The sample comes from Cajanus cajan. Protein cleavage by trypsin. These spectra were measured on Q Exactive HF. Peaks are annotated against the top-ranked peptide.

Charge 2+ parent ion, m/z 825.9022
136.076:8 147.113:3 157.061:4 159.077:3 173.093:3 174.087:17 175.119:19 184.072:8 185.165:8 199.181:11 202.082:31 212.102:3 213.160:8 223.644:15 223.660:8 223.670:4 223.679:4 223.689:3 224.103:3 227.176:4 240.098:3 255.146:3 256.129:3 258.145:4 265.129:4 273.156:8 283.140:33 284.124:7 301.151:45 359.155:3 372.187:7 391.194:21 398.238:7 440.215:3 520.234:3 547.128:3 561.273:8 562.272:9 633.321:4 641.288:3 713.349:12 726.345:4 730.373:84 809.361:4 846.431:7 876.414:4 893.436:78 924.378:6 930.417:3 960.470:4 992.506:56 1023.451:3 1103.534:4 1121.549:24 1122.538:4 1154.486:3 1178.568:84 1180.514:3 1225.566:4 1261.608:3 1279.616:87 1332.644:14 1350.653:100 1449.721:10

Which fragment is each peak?
175.119 y1 +R | 391.194 y3 +SE | 520.234 y4 +E | 633.321 y5 +L | 730.373 y6 +P | 893.436 y7 +Y | 992.506 y8 +V | 1121.549 y9 +E | 561.273 y9 2+ | 1178.568 y10 +G | 1279.616 y11 +T | 1350.653 y12 +A | 1449.721 y13 +V | 202.082 b2 +NS | 301.151 b3 +V | 372.187 b4 +A | 713.349 y6-NH3 | 876.414 y7-NH3 | 1103.534 y9-H2O | 1261.608 y11-H2O | 1332.644 y12-H2O | 184.072 b2-H2O | 283.140 b3-H2O | 284.124 b3-NH3 | 641.288 b7-H2O | 174.087 a2 | 273.156 a3 | 159.077 internal TG | 173.093 internal AT | 258.145 internal SVA | 359.155 internal ATGE | 136.076 imm(Y)

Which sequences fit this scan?
NSVATGEVYPLESER (99%)